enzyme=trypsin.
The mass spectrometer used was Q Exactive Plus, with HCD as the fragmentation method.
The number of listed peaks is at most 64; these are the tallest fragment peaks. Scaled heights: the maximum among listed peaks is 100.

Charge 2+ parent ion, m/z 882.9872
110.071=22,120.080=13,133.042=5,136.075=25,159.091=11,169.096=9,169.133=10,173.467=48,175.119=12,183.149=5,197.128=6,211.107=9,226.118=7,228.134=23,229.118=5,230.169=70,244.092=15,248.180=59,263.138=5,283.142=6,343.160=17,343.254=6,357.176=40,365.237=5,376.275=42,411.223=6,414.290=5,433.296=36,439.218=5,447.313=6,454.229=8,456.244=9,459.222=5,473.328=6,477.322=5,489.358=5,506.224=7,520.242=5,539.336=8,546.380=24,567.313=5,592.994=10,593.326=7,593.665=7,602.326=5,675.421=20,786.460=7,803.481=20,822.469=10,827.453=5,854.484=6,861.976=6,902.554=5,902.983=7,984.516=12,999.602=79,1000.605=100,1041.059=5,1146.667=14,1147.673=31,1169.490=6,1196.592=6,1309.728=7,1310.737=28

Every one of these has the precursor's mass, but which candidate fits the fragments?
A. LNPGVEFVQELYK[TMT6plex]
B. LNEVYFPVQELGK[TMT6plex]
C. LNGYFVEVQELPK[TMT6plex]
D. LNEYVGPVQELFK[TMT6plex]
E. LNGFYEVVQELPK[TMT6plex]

B, LNEVYFPVQELGK[TMT6plex]. Counting the matched b and y ions gives 4 for A, 12 for B, 3 for C, 5 for D and 3 for E.

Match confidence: near certain
Peak labels: 120.080 (imm. F); 136.075 (imm. Y); 211.107 (b2-NH3); 228.134 (b2); 230.169 (intact tag); 343.160 (internal NEV); 357.176 (b3); 376.275 (y1); 433.296 (y2); 439.218 (b4-NH3); 454.229 (internal PVQE); 456.244 (b4); 506.224 (internal NEVY); 546.380 (y3); 567.313 (internal PVQEL); 675.421 (y4); 786.460 (y5-NH3); 803.481 (y5); 902.554 (y6); 999.602 (y7); 1146.667 (y8); 1309.728 (y9)